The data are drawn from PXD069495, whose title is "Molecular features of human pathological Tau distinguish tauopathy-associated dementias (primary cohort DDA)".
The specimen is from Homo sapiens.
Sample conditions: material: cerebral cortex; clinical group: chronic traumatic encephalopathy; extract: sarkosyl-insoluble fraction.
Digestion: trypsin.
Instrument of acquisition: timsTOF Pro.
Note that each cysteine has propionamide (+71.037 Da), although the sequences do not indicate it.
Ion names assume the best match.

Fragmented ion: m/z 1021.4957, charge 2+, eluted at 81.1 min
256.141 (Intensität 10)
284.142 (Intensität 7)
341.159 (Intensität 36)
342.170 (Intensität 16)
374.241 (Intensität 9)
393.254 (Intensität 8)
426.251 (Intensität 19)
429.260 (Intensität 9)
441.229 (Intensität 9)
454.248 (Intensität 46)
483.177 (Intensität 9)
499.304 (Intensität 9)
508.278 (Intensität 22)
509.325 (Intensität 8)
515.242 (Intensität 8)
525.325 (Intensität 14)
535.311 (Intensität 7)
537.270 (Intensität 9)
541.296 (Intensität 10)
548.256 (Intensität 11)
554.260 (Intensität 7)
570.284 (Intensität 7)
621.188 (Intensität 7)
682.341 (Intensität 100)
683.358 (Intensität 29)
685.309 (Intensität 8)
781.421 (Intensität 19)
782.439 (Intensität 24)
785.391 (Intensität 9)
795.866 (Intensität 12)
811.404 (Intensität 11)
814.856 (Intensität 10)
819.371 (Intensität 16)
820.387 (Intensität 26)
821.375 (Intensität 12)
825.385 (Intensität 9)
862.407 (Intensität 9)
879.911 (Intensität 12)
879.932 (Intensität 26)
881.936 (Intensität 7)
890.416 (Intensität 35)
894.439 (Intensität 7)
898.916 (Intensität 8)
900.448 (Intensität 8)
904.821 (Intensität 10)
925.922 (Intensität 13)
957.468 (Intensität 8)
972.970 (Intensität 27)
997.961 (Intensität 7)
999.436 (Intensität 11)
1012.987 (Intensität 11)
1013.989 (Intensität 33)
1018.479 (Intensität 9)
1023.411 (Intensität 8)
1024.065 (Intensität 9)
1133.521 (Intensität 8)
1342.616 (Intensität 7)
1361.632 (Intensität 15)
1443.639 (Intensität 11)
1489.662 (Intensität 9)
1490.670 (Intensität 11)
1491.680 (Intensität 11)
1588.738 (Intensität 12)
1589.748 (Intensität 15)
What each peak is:
454.248	b4
341.159	b3
890.416	y7
972.970	y16^2
879.932	y15^2
508.278	y4
781.421	b7
426.251	a4
819.371	y6
1589.748	y13 13C
1588.738	y13
1012.987	parent-NH3^2
1490.670	y12 13C
1491.680	y12 13C2
256.141	a2
1489.662	y12
1018.479	y8
825.385	b14^2
898.916	b15^2
393.254	y3
284.142	b2
535.311	b5-H2O
1342.616	y11-H2O
First choice: PWGIVEVENQAHCDFVK (confident)
PTMs: only the fixed ones
Chemical formula: C92H136N24O27S
Precursor error: +2.0 ppm
Share of listed intensity explained: 40%
Cleavages seen: 12 of 16
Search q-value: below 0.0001
Source protein: Septin-5 (SEPTIN5, Q99719)
Protein positions: 266-282
Precursor neutral mass: 2040.977 Da
Cleavage: one end was not made by the enzyme
Order not fixed by the main ion series: E6-V7, E8-N9, H12-C13, V16-K17